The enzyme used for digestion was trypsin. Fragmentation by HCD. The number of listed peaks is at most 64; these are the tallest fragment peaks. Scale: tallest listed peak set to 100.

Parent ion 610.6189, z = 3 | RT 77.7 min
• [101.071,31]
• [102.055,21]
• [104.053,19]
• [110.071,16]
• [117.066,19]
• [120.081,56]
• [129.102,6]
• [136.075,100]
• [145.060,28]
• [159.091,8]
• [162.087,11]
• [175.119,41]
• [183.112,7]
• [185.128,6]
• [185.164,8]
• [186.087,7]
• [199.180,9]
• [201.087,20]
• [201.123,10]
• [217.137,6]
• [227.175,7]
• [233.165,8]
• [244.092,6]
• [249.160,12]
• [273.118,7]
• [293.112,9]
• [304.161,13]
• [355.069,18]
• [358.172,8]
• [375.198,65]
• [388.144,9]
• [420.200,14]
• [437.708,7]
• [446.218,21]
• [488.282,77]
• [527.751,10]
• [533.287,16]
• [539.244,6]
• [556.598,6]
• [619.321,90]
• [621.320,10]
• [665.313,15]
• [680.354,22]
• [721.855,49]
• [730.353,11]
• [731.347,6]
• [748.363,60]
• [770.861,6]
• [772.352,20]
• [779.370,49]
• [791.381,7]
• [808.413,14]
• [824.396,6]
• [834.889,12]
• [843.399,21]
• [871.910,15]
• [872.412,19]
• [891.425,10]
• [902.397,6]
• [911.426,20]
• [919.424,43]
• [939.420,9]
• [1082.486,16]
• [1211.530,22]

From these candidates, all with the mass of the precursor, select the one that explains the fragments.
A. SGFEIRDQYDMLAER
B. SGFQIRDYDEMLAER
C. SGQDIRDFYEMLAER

C: SGQDIRDFYEMLAER.

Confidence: secure
Interpreted peaks:
immonium Y: 136.075
y5: 619.321
y4: 488.282
y3: 375.198
y6: 748.363
immonium F: 120.081
y12^2: 779.370
y11^2: 721.855
b8: 919.424
y1: 175.119
immonium Q: 101.071
b2: 145.060
b10: 1211.530
y13^2: 843.399
immonium E: 102.055
y7: 911.426
internal AE: 201.087
b7: 772.352
immonium M: 104.053
y14^2 iso1: 872.412
a2: 117.066
b9: 1082.486
y14^2: 871.910
y10^2: 665.313
y2: 304.161
y13-NH3^2: 834.889
y6-H2O: 730.353
a8: 891.425
b4: 388.144
internal YE: 293.112
y3-NH3: 358.172
b3: 273.118
internal GQ: 186.087
internal LA: 185.128
internal QD: 244.092
b8-NH3: 902.397
y12-NH3^2: 770.861